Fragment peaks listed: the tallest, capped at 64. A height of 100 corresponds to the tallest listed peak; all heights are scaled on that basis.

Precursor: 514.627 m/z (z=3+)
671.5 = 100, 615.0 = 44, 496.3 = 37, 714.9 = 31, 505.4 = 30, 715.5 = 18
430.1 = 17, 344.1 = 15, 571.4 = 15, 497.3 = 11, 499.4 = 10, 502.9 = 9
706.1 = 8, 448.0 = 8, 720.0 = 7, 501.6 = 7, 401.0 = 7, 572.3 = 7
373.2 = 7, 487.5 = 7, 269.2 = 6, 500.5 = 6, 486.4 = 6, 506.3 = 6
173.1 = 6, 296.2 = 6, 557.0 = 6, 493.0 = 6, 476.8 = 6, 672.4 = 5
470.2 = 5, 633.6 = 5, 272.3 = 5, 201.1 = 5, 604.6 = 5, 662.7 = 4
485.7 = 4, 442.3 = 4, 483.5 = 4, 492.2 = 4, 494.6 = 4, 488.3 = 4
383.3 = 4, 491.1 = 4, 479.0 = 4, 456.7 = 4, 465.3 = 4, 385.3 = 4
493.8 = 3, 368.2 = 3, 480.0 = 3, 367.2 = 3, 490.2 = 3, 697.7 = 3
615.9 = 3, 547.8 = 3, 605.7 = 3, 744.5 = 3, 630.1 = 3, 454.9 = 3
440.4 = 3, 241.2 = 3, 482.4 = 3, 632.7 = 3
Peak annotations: 430.1 y3 +PE[Carbamidomethyl]K | 571.4 y10^2+ | 615.0 y11^2+ +S | 671.5 y12^2+ +L | 714.9 y13^2+ +S | 201.1 b2 +IS | 496.3 b5-H2O | 706.1 y13-H2O^2+ or y13-NH3^2+ | 497.3 b5-H2O isotope
What it could be:
- ISLSIRATQAAPE[Carbamidomethyl]K (0.70)
- none of these (0.30)

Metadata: The biological source of the sample is Bacillus subtilis subsp. subtilis str. 168. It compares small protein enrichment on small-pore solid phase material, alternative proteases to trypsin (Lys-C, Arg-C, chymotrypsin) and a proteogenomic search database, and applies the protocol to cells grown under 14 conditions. The sample: strain: 168 trp+; material: cells (intracellular proteins); extract: Lys-C digest; method: LTQ Orbitrap Elite, CID. Peptides were generated by digestion with trypsin. The experiment used CID for fragmentation. Fragment masses are of low resolution, good to about 0.5 m/z.